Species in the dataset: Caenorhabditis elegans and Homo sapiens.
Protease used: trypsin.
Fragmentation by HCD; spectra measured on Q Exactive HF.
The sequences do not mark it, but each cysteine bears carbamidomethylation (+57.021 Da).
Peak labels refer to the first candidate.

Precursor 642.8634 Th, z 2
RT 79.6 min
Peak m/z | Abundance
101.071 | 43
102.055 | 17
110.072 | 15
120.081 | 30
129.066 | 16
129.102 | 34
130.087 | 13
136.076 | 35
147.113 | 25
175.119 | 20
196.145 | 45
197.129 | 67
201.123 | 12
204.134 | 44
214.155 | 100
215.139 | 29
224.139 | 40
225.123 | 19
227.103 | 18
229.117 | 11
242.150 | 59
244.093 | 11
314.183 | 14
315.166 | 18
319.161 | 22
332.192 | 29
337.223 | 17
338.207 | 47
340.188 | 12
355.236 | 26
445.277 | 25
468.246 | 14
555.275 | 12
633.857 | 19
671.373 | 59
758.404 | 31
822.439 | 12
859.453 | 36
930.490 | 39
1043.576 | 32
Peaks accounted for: 147.11 [y1]; 204.13 [y2]; 332.19 [y3]; 445.28 [y4]; 671.37 [y6]; 758.40 [y7]; 859.45 [y8]; 930.49 [y9]; 1043.58 [y10]; 242.15 [b2]; 355.24 [b3]; 129.10 [y1-H2O]; 130.09 [y1-NH3]; 314.18 [y3-H2O]; 315.17 [y3-NH3]; 224.14 [b2-H2O]; 225.12 [b2-NH3]; 337.22 [b3-H2O]; 338.21 [b3-NH3]; 822.44 [b8-H2O]; 101.07 [a1]; 214.16 [a2]; 633.86 [prec-H2O 2+]; 227.10 [internal-PE]; 340.19 [internal-PEL]; 468.25 [internal-PELQ]; 102.06 [immonium E]
Candidates:
* QLLATSPELQGK	99%
Calculated mass: 1283.7085 Da | Error: +2.9 ppm | Explained intensity: 72% | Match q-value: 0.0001 | Protein match: Probable mannose-6-phosphate isomerase (ZK632.4, P34650) | Observed mass: 1283.712 Da | Order not fixed by the main ion series: Q1-L2, P7-E8